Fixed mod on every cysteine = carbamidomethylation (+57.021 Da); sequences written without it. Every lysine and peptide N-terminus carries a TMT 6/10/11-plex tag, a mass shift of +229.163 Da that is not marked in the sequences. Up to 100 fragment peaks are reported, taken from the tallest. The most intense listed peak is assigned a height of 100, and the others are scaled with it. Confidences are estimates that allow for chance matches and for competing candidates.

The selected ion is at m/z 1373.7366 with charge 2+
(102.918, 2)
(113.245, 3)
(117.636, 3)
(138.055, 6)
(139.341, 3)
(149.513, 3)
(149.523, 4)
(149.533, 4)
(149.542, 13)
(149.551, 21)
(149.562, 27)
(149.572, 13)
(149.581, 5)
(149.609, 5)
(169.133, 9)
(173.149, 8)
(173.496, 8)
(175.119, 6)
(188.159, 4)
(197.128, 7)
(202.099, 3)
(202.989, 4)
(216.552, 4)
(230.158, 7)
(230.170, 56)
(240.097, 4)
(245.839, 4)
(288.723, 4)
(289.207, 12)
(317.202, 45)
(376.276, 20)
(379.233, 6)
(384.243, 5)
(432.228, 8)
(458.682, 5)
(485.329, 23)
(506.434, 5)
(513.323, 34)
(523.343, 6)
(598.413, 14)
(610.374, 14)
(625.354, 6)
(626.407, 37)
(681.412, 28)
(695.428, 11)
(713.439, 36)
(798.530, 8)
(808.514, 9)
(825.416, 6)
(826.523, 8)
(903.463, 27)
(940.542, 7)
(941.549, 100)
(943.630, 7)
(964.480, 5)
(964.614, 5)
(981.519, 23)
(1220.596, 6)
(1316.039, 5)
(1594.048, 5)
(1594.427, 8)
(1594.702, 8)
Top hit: SPVISIDPPSSTVQQGQDASFK (0.99)
Chemical formula: C115[13C]8H198N28[15N]2O40 | Theoretical neutral mass: 2745.4591 Da | Precursor mass error: -0.2 ppm | Matched intensity: 67% | Cleavages seen: 11 of 21 | Precursor neutral mass: 2745.459 Da
Fragment annotation: {"169.133": "int. PV-CO", "197.128": "int. PV", "230.170": "tag ion", "289.207": "a1", "317.202": "b1", "376.276": "y1", "485.329": "a3", "513.323": "b3", "523.343": "y2", "598.413": "a4", "610.374": "y3", "625.354": "int. PVISID", "626.407": "b4", "681.412": "y4", "695.428": "b5-H2O", "713.439": "b5", "798.530": "a6", "808.514": "b6-H2O", "826.523": "b6", "903.463": "y15^2", "941.549": "b7", "981.519": "y7"}

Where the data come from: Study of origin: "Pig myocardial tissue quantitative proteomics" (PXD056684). The sample was obtained from Sus scrofa domesticus. Conditions of this sample: strain: Large White; material: myocardial tissue. Digestion enzyme: trypsin. The instrument was Orbitrap Fusion, and the fragmentation method was HCD.